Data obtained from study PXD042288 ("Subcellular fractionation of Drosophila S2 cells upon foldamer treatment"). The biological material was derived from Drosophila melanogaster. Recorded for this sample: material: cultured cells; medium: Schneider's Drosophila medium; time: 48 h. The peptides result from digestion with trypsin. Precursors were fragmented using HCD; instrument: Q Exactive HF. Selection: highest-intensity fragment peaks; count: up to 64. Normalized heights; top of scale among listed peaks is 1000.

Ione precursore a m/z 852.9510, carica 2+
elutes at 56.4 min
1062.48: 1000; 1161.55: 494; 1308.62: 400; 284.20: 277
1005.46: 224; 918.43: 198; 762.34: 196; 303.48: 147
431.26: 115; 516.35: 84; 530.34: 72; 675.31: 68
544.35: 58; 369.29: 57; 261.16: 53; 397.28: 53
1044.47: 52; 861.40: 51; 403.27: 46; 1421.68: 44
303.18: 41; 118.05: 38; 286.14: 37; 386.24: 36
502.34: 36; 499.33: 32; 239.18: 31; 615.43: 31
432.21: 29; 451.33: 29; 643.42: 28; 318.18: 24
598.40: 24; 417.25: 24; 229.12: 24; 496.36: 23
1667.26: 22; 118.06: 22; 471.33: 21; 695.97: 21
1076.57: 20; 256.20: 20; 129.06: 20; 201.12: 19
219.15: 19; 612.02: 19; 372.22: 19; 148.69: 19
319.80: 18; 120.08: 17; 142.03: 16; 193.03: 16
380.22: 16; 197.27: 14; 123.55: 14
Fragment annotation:
1062.48 y12
1161.55 y13
1308.62 y14
284.20 b3
1005.46 y11
918.43 y10
762.34 y8
431.26 int(GLLF)
516.35 a5
675.31 y7
544.35 b5
369.29 a4
261.16 int(LF)
397.28 b4
1044.47 y12-H2O
861.40 y9
303.18 y3
615.43 a6
643.42 b6
417.25 int(LFVG)
256.20 a3
120.08 immonium F
Ranked matches:
* LGLLFVGSGVSGGEEGAR, probability 99%
Modified residues: none
Molecular formula: C74H121N21O25
Error: +1.9 ppm
Matched intensity: 78%
Protein match: 6-phosphogluconate dehydrogenase, decarboxylating (Pgd, P41572)
Location: 120-137
Protein's organism: Drosophila melanogaster
Precursor neutral mass: 1703.887 Da